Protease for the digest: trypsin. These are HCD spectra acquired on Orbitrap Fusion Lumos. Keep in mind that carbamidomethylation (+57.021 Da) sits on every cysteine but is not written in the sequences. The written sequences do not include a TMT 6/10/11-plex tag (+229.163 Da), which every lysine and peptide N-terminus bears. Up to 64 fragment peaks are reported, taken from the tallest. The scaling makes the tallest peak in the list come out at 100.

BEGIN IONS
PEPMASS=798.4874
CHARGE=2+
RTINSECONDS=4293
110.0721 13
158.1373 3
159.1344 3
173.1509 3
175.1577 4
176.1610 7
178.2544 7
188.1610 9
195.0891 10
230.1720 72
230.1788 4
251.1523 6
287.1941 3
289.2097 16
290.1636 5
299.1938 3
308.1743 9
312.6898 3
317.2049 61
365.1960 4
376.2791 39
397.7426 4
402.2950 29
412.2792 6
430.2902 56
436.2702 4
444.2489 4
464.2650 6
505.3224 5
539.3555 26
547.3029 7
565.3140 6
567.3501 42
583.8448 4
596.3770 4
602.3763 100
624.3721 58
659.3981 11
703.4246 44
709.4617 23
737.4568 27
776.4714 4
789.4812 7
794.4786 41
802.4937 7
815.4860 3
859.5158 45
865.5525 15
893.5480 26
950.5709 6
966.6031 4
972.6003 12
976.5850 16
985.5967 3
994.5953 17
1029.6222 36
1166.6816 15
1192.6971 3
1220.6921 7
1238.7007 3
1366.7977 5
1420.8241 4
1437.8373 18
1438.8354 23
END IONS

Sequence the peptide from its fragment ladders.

Precursor m/z = 798.4874, charge = 2+, neutral mass = 1594.960 Da.

Starting from water plus a proton (19.018), the y series reads from the C-terminus:
y1 376.2791: +357.2613 = K(+229.16)
y2 505.3224: +129.0433 = E
y3 602.3763: +97.0539 = P
y4 703.4246: +101.0483 = T
y5 802.4937: +99.0691 = V
y6 859.5158: +57.0221 = G
y7 972.6003: +113.0845 = L/I
y8 1029.6222: +57.0219 = G
y9 1166.6816: +137.0594 = H
The last y ion falls 429.29 short of MH+, which corresponds to a gap (could be L/I + S, or T + V, after taking off the terminal +229.16, in either order)

Stepping through the b ions from the N-terminus, beginning from a proton (1.007):
b1 317.2049: +316.1976 = S with the terminal +229.16
b2 430.2902: +113.0853 = L/I
b3 567.3501: +137.0599 = H
b4 624.3721: +57.0220 = G
b5 737.4568: +113.0847 = L/I
b6 794.4786: +57.0218 = G
b7 893.5480: +99.0694 = V
b8 994.5953: +101.0473 = T
b10 1220.6921: +226.0968 = a gap (could be E + P, in either order)
Last b ion to MH+ minus water: 357.26 = K(+229.16)

Record: peptide SLHGIGVTPEK, matched; mass 1594.945 Da, calculated. The steps do not tell L from I, so the letters chosen there are not shown by the ladders.

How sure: very strong
Fragment matches:
y3: 602.3763
intact tag: 230.1720
b1: 317.2049
b4: 624.3721
b2: 430.2902
y6: 859.5158
y4: 703.4246
b3: 567.3501
b6: 794.4786
y1: 376.2791
y8: 1029.6222
a2: 402.2950
b5: 737.4568
a3: 539.3555
b7: 893.5480
a5: 709.4617
b8: 994.5953
a1: 289.2097
b8-H2O: 976.5850
a7: 865.5525
y9: 1166.6816
imm. H: 110.0721
y7: 972.6003
internal HG: 195.0891
internal LHG: 308.1743
parent-H2O^2: 789.4812
b10: 1220.6921
y5: 802.4937
b2-H2O: 412.2792
internal LH: 251.1523
y2: 505.3224
internal HGIG: 365.1960
b6^2: 397.7426
a4: 596.3770
b6-H2O: 776.4714
y9^2: 583.8448
a8: 966.6031
a10: 1192.6971